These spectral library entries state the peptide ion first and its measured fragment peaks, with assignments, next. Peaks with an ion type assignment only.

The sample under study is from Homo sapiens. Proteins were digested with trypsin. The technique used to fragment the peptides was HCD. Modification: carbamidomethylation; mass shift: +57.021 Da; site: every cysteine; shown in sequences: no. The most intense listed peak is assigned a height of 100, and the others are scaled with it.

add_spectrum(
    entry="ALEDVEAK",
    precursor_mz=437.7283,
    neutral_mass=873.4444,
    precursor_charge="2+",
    ms2={
    129.102: (10, "y_1-H2O"),
    147.112: (7, "y_1"),
    157.133: (92, "a_2"),
    185.128: (29, "b_2"),
    200.139: (2, "y_2-H2O"),
    215.139: (7, "int LE-CO"),
    218.150: (22, "y_2"),
    229.116: (2, "int VE"),
    243.132: (7, "int LE"),
    245.076: (4, "int ED"),
    326.133: (2, "int EDV-H2O"),
    329.179: (9, "y_3-H2O"),
    344.143: (3, "int EDV"),
    347.190: (7, "y_3"),
    402.211: (3, "y_7^2"),
    446.258: (15, "y_4"),
    473.185: (7, "int EDVE"),
    561.288: (33, "y_5"),
    672.316: (17, "y_6-H2O"),
    690.328: (100, "y_6"),
    803.410: (10, "y_7")
}
)
Confidence: very strong

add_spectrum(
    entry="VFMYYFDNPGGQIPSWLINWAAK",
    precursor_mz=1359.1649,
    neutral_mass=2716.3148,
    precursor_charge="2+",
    ms2={
    120.081: (6, "Imm-F"),
    136.076: (6, "Imm-Y"),
    218.150: (9, "y_2"),
    219.149: (9, "a_2"),
    247.144: (28, "b_2"),
    267.116: (8, "int MY-CO"),
    279.116: (7, "int FM"),
    289.186: (20, "y_3"),
    295.109: (8, "int MY"),
    299.139: (8, "int YY-CO"),
    327.134: (8, "int YY"),
    340.161: (12, "int PGGQ"),
    378.184: (25, "b_3"),
    442.178: (10, "int FMY"),
    453.245: (11, "int PGGQI"),
    458.173: (10, "int MYY"),
    474.200: (6, "int YYF"),
    475.266: (17, "y_4"),
    513.255: (9, "a_4"),
    541.250: (9, "b_4"),
    589.310: (38, "y_5"),
    605.242: (10, "int FMYY"),
    702.392: (23, "y_6"),
    704.307: (10, "b_5"),
    711.386: (6, "int PSWLIN"),
    815.477: (18, "y_7"),
    1001.557: (6, "y_8"),
    1063.423: (8, "b_8-NH3"),
    1080.442: (9, "b_8"),
    1185.639: (100, "y_10"),
    1298.728: (17, "y_11"),
    1540.811: (7, "y_14"),
    1637.880: (38, "y_15")
}
)
Confidence: very strong